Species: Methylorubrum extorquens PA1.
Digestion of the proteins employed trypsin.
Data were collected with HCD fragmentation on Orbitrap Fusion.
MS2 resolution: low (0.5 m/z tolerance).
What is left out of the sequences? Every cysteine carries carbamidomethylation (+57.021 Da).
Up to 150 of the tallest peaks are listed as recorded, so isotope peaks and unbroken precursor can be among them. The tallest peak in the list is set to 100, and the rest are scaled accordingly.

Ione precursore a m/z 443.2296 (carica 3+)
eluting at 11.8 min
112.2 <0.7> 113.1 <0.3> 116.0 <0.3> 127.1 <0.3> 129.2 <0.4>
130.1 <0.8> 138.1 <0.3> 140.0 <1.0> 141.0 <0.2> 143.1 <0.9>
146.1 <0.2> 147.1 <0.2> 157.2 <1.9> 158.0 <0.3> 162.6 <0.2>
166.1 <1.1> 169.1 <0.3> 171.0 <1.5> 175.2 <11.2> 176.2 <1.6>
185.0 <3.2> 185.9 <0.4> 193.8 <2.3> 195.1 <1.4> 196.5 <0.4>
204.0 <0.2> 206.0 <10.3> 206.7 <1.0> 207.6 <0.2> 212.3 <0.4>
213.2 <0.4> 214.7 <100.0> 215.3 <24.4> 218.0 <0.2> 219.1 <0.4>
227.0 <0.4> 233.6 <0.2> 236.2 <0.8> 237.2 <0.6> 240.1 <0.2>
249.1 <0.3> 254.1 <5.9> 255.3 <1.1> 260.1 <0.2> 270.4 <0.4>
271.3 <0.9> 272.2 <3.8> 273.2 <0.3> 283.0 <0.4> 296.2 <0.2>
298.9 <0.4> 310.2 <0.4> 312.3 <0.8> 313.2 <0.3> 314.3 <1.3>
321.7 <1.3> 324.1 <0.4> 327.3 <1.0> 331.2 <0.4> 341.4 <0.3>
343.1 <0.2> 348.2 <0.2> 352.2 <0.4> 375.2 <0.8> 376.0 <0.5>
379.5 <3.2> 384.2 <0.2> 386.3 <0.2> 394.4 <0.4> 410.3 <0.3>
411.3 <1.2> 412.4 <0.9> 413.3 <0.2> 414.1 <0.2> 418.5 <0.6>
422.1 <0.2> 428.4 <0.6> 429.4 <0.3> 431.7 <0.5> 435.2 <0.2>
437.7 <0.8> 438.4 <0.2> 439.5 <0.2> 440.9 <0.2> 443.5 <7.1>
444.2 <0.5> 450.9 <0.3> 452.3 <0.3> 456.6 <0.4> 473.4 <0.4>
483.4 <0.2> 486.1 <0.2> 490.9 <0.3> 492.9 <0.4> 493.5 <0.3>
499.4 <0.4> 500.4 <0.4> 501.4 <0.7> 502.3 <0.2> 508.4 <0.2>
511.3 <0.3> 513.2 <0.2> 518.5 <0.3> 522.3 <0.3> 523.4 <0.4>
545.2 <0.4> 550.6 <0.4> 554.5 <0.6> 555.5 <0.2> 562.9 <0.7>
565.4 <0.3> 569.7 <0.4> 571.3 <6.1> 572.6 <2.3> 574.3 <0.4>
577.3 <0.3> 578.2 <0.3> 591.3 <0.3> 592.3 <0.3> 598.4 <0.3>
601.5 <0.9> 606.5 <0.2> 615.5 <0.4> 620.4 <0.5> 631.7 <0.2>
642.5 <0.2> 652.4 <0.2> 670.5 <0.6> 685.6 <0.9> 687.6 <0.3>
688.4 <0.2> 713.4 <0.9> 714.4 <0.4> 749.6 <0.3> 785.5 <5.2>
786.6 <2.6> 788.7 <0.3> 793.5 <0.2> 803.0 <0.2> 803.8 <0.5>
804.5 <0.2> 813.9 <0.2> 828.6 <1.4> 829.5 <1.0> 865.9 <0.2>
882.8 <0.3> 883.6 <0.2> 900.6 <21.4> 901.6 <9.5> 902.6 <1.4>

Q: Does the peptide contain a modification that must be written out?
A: Nope.

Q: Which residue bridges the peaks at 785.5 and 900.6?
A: A difference of 115.1 is observed; it matches aspartate (D), residue mass 115.0.

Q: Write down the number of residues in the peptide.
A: Number of residues: 11.

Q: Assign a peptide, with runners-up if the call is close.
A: AVREDVDDPRR (99%)

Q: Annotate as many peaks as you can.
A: 214.7 y3^2; 900.6 b8; 175.2 y1; 901.6 b8 M+1; 571.3 b5; 785.5 b7; 272.2 y4^2; 379.5 y6^2; 786.6 b7 M+1

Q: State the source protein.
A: 2-oxoglutarate dehydrogenase E1 component (sucA, Q8KTE5), residues 586 to 596; it is shared, with other genes numbering 2.

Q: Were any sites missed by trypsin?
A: Missed sites: 2, after R3 and R10.

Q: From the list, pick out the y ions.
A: y1, y3, y4 and y6.

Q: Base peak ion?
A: The identity of the m/z 214.7 peak is y3^2: the last 3 residues (PRR), charge 2+.